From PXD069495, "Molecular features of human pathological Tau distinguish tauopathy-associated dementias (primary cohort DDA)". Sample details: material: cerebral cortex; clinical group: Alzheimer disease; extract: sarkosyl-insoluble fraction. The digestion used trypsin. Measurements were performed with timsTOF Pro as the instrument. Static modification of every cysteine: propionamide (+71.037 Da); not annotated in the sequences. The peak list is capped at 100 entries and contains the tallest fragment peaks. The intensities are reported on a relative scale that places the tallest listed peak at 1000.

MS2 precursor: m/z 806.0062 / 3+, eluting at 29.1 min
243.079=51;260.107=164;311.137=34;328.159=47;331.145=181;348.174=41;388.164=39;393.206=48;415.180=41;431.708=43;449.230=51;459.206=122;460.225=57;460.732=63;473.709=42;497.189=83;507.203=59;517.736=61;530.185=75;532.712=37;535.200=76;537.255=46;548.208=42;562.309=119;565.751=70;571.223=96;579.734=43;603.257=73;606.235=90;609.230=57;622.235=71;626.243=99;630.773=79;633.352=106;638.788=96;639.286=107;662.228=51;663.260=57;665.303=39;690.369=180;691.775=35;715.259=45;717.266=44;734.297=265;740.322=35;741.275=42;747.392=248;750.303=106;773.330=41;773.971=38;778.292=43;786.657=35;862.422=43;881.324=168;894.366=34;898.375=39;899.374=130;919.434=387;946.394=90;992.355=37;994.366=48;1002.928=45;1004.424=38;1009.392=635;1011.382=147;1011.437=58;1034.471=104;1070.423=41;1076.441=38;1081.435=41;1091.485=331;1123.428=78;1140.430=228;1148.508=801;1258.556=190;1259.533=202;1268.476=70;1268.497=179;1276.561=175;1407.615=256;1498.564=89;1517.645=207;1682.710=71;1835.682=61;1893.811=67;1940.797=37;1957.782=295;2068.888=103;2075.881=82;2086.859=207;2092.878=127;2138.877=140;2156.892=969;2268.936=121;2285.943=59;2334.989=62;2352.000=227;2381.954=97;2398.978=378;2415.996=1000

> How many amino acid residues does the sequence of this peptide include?
Length: 23 residues.

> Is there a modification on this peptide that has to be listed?
Yes, this peptide has oxidation on M5 and oxidation on M7.

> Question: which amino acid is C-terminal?
Valine, V.

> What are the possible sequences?
MQAQM(ox)QM(ox)QMQGGDGDGGALGHHV - confident, 99%

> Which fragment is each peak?
  449.230 y4
  562.309 y5
  633.352 y6
  690.369 y7
  747.392 y8
  862.422 y9
  431.708 y9²⁺
  919.434 y10
  460.225 y10²⁺
  1034.471 y11
  517.736 y11²⁺
  1091.485 y12
  1148.508 y13
  1276.561 y14
  638.788 y14²⁺
  1407.615 y15
  1682.710 y17
  1957.782 y19
  2156.892 y21
  260.107 b2
  331.145 b3
  459.206 b4
  606.235 b5
  734.297 b6
  881.324 b7
  1009.392 b8
  1140.430 b9
  1268.497 b10
  1081.435 b21²⁺
  565.751 y13-H2O²⁺
  1258.556 y14-H2O
  1259.533 y14-NH3
  1517.645 y16-H2O
  1893.811 y19-CH4SO
  1940.797 y19-NH3
  2138.877 y21-H2O
  1070.423 y21-NH3²⁺
  243.079 b2-NH3
  717.266 b6-NH3
  992.355 b8-NH3
  1076.441 b9-CH4SO
  2415.996 precursor
  388.164 int QMQ
  535.200 int QM(ox)QM
  639.286 y14²⁺ M+1